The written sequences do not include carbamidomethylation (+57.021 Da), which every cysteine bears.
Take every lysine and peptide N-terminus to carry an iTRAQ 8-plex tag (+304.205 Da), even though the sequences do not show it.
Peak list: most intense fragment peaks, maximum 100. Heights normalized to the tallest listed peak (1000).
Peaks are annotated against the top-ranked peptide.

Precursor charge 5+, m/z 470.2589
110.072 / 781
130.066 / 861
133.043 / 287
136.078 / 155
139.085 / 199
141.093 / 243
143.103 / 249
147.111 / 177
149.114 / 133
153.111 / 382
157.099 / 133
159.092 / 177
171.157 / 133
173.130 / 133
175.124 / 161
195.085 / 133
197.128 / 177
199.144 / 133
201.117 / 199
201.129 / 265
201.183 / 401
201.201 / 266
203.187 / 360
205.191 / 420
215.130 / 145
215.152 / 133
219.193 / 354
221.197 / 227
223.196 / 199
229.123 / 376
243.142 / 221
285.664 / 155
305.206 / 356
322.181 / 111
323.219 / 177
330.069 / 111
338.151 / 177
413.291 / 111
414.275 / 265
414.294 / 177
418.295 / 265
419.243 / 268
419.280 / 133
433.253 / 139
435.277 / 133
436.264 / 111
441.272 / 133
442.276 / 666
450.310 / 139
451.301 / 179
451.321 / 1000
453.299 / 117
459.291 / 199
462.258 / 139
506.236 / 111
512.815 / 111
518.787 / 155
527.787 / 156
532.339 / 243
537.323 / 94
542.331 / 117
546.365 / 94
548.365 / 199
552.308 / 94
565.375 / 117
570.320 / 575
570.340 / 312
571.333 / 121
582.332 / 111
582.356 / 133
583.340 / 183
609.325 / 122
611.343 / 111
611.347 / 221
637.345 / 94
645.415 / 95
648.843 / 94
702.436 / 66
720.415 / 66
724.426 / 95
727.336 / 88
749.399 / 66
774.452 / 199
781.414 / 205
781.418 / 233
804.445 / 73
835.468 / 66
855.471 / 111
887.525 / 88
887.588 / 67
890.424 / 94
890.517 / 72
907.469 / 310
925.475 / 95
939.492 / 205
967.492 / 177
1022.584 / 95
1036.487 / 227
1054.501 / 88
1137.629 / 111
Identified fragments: y(1) at 451.321 | y(2) at 611.347 | y(3) at 724.426 | b(1) at 442.276 | b(2) at 570.340 | b(2)++ at 285.664 | b(4) at 781.418 | b(5) at 967.492 | b(8)++ at 648.843 | y(4)-H2O at 835.468 | a(1) at 414.275 | a(2) at 542.331 | LEVV internal at 441.272 | PNWSLE internal at 727.336 | Imm-H at 110.072 | Imm-C(cam) at 133.043 | Imm-W at 159.092
Plausible peptides:
* HQPNWSLEVVELCK [high]
Share of listed intensity explained: 24%
Bonds covered: 8 of 13
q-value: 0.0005

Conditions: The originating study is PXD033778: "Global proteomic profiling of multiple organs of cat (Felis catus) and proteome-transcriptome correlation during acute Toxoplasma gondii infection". The sample is from Felis catus. Experimental condition: time: 7 days post-infection. Digestion protease: trypsin. Instrument of acquisition: TripleTOF 5600.